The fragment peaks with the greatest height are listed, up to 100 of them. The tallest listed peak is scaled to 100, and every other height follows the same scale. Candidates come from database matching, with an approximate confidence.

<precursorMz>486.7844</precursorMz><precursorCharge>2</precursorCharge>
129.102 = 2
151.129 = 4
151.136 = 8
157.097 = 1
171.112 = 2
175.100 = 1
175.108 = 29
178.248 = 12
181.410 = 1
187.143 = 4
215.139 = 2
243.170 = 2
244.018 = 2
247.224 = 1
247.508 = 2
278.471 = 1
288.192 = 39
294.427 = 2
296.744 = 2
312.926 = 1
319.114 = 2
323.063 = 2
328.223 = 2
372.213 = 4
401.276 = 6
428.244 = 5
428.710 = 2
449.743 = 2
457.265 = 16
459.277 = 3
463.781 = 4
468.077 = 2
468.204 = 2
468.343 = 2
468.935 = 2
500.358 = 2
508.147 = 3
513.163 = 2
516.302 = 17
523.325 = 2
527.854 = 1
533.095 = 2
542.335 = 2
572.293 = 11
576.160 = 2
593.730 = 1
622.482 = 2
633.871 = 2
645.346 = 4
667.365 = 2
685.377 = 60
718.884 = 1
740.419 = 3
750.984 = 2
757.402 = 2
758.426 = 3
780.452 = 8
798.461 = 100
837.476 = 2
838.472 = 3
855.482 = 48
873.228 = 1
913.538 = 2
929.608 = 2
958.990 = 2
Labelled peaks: 175.108 is y2 +GV | 288.192 is y3 +L | 401.276 is y4 +I | 516.302 is y5 +D | 645.346 is y6 +E | 758.426 is y7 +I | 215.139 is b2 +TL | 328.223 is b3 +I | 457.265 is b4 +E | 572.293 is b5 +D | 685.377 is b6 +I | 798.461 is b7 +L | 855.482 is b8 +G | 157.097 is y2-H2O | 740.419 is y7-H2O | 667.365 is b6-H2O | 780.452 is b7-H2O | 837.476 is b8-H2O | 187.143 is a2 | 171.112 is internal LG
Likeliest peptide: TLIEDILGV [confident, 99%]
Formula: C44H77N9O15 | Mass error: +0.3 ppm | Share of listed intensity explained: 77% | Protein's organism: Homo sapiens | Measured neutral mass: 971.554 Da

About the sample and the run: The material is from Homo sapiens. Sample conditions: material: CD34-enriched hematopoietic progenitor cells from mobilized blood; clinical group: benign (no hematological malignancy); extract: HLA class I peptides (W6/32 immunoaffinity); method: nano-LC-MS/MS, Orbitrap Fusion Lumos, CID, positive. The peptides were analyzed without enzymatic digestion. Acquired with CID fragmentation.